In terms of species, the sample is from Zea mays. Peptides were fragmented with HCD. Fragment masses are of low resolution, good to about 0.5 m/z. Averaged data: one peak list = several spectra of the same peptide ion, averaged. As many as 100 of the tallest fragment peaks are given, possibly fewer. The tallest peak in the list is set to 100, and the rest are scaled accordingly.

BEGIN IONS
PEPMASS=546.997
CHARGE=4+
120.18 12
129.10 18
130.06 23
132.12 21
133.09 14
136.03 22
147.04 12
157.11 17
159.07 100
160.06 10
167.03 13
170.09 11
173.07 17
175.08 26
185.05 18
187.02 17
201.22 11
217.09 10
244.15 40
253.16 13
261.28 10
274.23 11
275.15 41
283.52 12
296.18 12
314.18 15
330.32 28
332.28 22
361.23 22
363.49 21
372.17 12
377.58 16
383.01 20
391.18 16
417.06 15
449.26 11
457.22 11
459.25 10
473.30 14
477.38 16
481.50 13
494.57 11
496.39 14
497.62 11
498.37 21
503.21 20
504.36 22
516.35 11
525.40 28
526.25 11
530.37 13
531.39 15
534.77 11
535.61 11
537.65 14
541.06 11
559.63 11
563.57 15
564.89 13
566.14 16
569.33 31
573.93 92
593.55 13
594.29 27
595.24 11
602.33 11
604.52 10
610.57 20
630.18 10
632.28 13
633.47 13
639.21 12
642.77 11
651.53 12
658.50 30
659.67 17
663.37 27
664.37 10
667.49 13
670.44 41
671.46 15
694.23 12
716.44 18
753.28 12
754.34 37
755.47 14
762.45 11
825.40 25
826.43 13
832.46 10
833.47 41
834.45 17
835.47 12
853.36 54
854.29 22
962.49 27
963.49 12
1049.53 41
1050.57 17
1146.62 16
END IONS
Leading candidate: HHDGFC[+57.0215]VWPSEYTAHSVR - 0.99
Formula: C97H133N29O28S
Calculated monoisotopic mass: 2183.9596 Da
Stretches of unproven order: D3-F5
Peak identities: 159.07 imm W; 573.93 y10 2+; 853.36 b7; 670.44 y6; 1049.53 y9; 275.15 b2; 833.47 y7; 754.34 b6; 569.33 y5; 525.40 y9 2+; 962.49 y8; 594.29 b5; 175.08 y1; 825.40 a7; 136.03 imm Y; 854.29 b7 M+1; 361.23 y3; 498.37 y4; 716.44 y12 2+; 1050.57 y9 M+1; 157.11 y1-H2O; 834.45 y7 M+1; 1146.62 y10; 671.46 y6 M+1; 755.47 b6 M+1; 372.17 b3-H2O; 120.18 imm F; 963.49 y8 M+1; 274.23 y2; 595.24 b5 M+1